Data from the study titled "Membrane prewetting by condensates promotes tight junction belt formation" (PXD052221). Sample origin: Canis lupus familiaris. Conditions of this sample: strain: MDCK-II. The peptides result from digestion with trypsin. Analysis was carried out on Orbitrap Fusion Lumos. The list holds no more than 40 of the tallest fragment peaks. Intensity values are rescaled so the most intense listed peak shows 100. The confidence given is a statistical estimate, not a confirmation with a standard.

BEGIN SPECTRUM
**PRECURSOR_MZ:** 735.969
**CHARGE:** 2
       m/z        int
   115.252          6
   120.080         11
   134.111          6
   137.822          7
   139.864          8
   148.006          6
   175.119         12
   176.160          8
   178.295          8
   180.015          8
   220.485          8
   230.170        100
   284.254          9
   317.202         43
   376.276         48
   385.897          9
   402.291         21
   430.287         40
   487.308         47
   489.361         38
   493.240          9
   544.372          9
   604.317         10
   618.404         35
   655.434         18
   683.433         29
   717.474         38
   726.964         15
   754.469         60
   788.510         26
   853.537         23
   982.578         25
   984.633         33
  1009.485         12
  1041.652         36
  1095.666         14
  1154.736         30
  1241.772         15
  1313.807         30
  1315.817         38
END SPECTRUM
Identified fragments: 376.276 is y_1 +K[+229.1629] | 489.361 is y_2 +L | 618.404 is y_3 +E | 717.474 is y_4 +V | 788.510 is y_5 +A | 984.633 is y_7 +PV | 1041.652 is y_8 +G | 1154.736 is y_9 +L | 317.202 is b_1 +[+229.1629]-S | 430.287 is b_2 +L | 487.308 is b_3 +G | 683.433 is b_5 +PV | 754.469 is b_6 +A | 853.537 is b_7 +V | 982.578 is b_8 +E | 1095.666 is b_9 +L | 402.291 is a_2 | 655.434 is a_5 | 726.964 is prec-H2O²⁺ | 230.170 is tag ion
Plausible peptides:
  [+229.1629]-SLGPVAVELK[+229.1629] (99%)
Elemental formula: C62[13C]8H121N13[15N]2O18
Share of listed intensity explained: 76%
Cleavages seen: 8 of 9
Termini: one end was not made by the enzyme
Residues the ladder does not order: P4-V5